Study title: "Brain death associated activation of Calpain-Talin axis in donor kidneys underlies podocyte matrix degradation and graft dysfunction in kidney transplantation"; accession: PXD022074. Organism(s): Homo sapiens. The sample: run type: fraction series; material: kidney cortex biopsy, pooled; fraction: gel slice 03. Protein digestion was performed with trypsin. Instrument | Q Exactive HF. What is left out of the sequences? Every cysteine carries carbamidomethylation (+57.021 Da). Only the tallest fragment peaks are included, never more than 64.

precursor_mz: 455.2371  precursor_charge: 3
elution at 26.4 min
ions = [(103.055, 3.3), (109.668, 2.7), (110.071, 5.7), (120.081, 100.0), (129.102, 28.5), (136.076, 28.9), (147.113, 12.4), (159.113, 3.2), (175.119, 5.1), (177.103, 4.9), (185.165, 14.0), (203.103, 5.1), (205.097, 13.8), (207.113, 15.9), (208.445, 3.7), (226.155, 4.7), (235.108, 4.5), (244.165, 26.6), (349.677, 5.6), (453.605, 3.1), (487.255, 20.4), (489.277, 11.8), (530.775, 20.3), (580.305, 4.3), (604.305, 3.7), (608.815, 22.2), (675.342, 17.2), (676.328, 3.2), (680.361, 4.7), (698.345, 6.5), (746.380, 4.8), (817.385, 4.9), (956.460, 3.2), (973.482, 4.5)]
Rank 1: FGVSTGREGQTPK - 99%
Modified residues: none; Monoisotopic mass: 1362.6892 Da; Share of listed intensity explained: 62%; Bond coverage: 6 of 12; Organism: Homo sapiens; Order taken from the database: T5-T11
Peak identities:
120.081 imm. F
129.102 y1-H2O
147.113 y1
177.103 a2
205.097 b2
226.155 y2-H2O
244.165 y2
487.255 y9^2
530.775 y10^2
580.305 y11^2
608.815 y12^2
817.385 b8-NH3